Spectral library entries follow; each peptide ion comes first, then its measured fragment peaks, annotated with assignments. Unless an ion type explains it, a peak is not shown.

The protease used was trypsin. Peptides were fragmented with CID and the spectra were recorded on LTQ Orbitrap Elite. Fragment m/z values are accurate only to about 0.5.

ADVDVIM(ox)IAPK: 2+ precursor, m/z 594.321
244.07 38 y2
286.14 7 b3
315.13 26 y3
401.11 27 b4
428.26 8 y4
482.20 12 b5-H2O
500.19 44 b5
575.34 42 y5
585.39 39 p-H2O(2+)
613.29 13 b6
688.41 100 y6
760.39 8 b7
787.53 25 y7
788.66 8 y7 iso1
873.45 40 b8
902.47 41 y8
944.36 92 b9
1001.53 12 y9
Confidence: almost certain

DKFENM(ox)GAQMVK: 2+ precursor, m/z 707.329
226.04 14 b2-H2O
373.14 23 b3-H2O
377.25 20 y3
391.17 20 b3
487.36 9 y4-H2O
488.34 9 y4-NH3
502.25 17 b4-H2O
505.33 16 y4
520.27 17 b4
615.39 18 y6-H2O
633.37 57 y6
649.98 90 y11(2+)
698.47 100 p-H2O(2+)
780.49 27 y7
781.55 12 y7 iso1
877.47 10 y8-NH3
894.41 61 y8
895.46 21 y8 iso1
909.48 18 b8
1005.51 8 y9-H2O
1023.38 69 y9
1024.50 30 y9 iso1
1037.42 26 b9
1151.47 9 b10-NH3
1168.57 20 b10
1169.52 9 b10 iso1
1170.53 78 y10
1171.43 38 y10 iso1
1267.57 29 b11
1268.61 10 b11 iso1
Confidence: almost certain